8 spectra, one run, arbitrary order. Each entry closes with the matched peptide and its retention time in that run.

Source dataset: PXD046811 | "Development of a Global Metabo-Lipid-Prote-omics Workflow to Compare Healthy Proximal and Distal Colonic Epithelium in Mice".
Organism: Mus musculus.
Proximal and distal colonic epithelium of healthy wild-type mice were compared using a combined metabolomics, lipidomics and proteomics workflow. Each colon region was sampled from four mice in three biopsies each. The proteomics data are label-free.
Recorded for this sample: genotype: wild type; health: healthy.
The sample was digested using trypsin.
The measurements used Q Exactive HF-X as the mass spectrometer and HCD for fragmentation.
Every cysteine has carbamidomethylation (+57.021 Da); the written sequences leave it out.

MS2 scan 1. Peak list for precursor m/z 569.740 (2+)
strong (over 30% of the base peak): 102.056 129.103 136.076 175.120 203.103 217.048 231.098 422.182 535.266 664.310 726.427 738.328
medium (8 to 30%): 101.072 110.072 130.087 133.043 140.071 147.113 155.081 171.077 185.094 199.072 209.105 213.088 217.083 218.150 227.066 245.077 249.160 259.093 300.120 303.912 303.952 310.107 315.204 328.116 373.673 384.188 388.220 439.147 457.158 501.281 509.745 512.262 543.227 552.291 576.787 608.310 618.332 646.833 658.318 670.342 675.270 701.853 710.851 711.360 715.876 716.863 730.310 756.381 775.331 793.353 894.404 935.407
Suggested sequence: EDTEEISCR [0.99]
Assigned peaks:
a1: 102.056
imm(C(cam)): 133.043
y1: 175.120
a2: 217.083
b2-H2O: 227.066
b2: 245.077
b3-H2O: 328.116
y3: 422.182
b4-H2O: 457.158
y4: 535.266
y5: 664.310
y6: 793.353
y7: 894.404
RT (min): 31.5

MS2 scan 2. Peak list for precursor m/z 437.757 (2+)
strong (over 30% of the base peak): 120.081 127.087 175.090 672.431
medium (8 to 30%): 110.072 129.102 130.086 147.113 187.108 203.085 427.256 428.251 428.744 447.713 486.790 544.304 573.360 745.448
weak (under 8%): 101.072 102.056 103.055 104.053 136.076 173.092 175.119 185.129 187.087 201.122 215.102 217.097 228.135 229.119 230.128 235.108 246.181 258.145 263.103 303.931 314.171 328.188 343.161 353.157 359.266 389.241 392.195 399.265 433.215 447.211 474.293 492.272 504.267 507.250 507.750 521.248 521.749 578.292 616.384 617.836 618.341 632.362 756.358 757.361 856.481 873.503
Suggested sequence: AMVVDLVK [0.99]
Assigned peaks:
imm(M): 104.053
y1-H2O: 129.102
y1-NH3: 130.086
y1: 147.113
a2: 175.090
b2: 203.085
y2: 246.181
internal VVD: 314.171
internal VDL: 328.188
y3: 359.266
internal VVDL: 427.256
y4: 474.293
y5: 573.360
y6: 672.431
RT (min): 71.6

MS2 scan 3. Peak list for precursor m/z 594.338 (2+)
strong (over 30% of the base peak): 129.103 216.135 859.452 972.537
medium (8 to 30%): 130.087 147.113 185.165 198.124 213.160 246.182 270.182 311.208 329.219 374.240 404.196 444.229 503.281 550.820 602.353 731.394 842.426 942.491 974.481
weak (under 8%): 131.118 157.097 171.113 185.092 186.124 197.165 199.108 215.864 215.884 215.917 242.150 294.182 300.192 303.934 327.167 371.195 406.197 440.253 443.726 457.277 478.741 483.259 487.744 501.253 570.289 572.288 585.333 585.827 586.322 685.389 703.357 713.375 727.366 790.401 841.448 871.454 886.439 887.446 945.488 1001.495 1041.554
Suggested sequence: SKLQEVEGAVK [0.99]
Assigned peaks:
y1-H2O: 129.103
y1-NH3: 130.087
y1: 147.113
internal AV: 171.113
b2-H2O: 198.124
b2-NH3: 199.108
b2: 216.135
internal LQ: 242.150
y2: 246.182
y3-NH3: 300.192
b3-H2O: 311.208
b3: 329.219
internal LQE: 371.195
y4: 374.240
b4-NH3: 440.253
b4: 457.277
y5: 503.281
y10++: 550.820
precursor-H2O++: 585.333
precursor-NH3++: 585.827
b5: 586.322
y6: 602.353
b6: 685.389
y7: 731.394
y8-H2O: 841.448
y8-NH3: 842.426
y8: 859.452
b8: 871.454
b9: 942.491
y9: 972.537
b10: 1041.554
RT (min): 45.4

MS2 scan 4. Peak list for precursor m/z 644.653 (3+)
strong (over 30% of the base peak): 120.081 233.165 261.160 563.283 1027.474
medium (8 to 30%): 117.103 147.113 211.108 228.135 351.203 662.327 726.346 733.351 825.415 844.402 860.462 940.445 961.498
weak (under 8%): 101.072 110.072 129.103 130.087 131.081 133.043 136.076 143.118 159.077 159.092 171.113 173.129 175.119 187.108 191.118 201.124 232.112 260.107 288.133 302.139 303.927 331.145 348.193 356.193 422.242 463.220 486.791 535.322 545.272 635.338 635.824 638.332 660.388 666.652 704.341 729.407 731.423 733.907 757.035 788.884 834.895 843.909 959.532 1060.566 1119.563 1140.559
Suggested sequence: VQQWDSQVTMGHLFQK [0.99]
Assigned peaks:
imm(Q): 101.072
imm(H): 110.072
imm(F): 120.081
y1-H2O: 129.103
y1-NH3: 130.087
y1: 147.113
imm(W): 159.092
b2-NH3: 211.108
b2: 228.135
b3: 356.193
y3: 422.242
y4: 535.322
y11++: 638.332
y6: 729.407
y13++: 788.884
y14-H2O++: 843.909
y14-NH3++: 844.402
y8: 961.498
y9: 1060.566
RT (min): 81.8

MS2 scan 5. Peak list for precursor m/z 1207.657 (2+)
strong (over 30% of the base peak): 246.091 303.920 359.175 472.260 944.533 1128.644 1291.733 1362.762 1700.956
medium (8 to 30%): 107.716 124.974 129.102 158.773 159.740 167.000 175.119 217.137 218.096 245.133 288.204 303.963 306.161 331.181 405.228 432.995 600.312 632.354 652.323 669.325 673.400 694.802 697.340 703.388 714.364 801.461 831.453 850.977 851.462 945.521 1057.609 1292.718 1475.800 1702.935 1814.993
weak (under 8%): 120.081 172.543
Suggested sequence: NMLLQNPQLAYALLQAQVVMR [0.99]
Assigned peaks:
y1: 175.119
internal ML-CO: 217.137
a2: 218.096
internal ML: 245.133
b2: 246.091
y2: 306.161
a3: 331.181
b3: 359.175
y3: 405.228
b4: 472.260
b5: 600.312
y5: 632.354
b6-NH3: 697.340
y6: 703.388
b6: 714.364
y7: 831.453
y15++: 850.977
y8: 944.533
y9: 1057.609
y10: 1128.644
y11: 1291.733
y12: 1362.762
y15: 1700.956
y16: 1814.993
RT (min): 122.3

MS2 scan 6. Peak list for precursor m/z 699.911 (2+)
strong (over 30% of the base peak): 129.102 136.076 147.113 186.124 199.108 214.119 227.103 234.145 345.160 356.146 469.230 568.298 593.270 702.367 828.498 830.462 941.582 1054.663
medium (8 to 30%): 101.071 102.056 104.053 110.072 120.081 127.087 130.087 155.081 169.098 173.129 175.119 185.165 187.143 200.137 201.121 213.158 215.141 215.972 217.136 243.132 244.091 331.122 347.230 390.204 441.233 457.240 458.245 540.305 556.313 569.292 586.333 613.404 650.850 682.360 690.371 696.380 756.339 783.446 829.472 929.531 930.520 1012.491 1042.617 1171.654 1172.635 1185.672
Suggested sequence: NVMILTNPVAAKK [0.99]
Assigned peaks:
imm(M): 104.053
y1-H2O: 129.102
y1-NH3: 130.087
y1: 147.113
a2: 186.124
b2: 214.119
b3: 345.160
b4: 458.245
y6: 613.404
y8: 828.498
y9: 941.582
y10: 1054.663
RT (min): 65.7

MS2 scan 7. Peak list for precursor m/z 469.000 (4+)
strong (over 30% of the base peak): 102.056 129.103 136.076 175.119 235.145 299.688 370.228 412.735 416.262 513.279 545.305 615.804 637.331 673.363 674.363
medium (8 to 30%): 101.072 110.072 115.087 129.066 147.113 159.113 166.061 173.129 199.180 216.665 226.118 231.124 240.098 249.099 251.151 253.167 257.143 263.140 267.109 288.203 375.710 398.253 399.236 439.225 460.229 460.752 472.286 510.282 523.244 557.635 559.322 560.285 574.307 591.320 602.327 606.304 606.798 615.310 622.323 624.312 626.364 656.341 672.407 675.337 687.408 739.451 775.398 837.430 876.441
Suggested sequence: LRQDLQDKTTEEQLR [0.99]
Assigned peaks:
imm(Q): 101.072
imm(E): 102.056
y1: 175.119
b2-NH3: 253.167
b4++: 257.143
y2: 288.203
b3: 398.253
y3-NH3: 399.236
y3: 416.262
b4: 513.279
y4: 545.305
y9++: 560.285
b10-H2O++: 591.320
y10-H2O++: 615.310
y10-NH3++: 615.804
y10++: 624.312
b5: 626.364
y5-H2O: 656.341
y6: 775.398
y7: 876.441
RT (min): 40.6

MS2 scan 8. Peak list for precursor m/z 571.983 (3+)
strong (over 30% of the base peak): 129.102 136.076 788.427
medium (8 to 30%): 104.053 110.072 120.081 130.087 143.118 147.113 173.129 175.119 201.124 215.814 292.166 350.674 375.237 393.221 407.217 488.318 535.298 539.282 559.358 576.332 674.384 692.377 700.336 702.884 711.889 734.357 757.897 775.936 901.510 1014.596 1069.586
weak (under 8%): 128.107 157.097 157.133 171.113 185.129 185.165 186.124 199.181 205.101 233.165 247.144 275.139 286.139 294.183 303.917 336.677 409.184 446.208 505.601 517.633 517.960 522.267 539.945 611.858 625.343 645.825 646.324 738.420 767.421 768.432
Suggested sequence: YKEAAHLLNDALSIR [0.99]
Assigned peaks:
imm(H): 110.072
imm(Y): 136.076
internal AL-CO: 157.133
y1: 175.119
internal AL: 185.129
b2-NH3: 275.139
b2: 292.166
b6++: 350.674
y3: 375.237
b7++: 407.217
internal EAAH: 409.184
y4: 488.318
y5: 559.358
y10++: 576.332
y6: 674.384
b6: 700.336
y13-H2O++: 702.884
y13++: 711.889
y14-NH3++: 767.421
y14++: 775.936
y7: 788.427
y8: 901.510
y9: 1014.596
Apparently also in the isolation window: VTMGKEPPHLMSIFK, 3+, precursor 572.31. Ions: y1 147.113, b2 201.124, y2 294.183, y5 625.343, b6 646.324, y6 738.420, y9 1069.586
RT (min): 76.7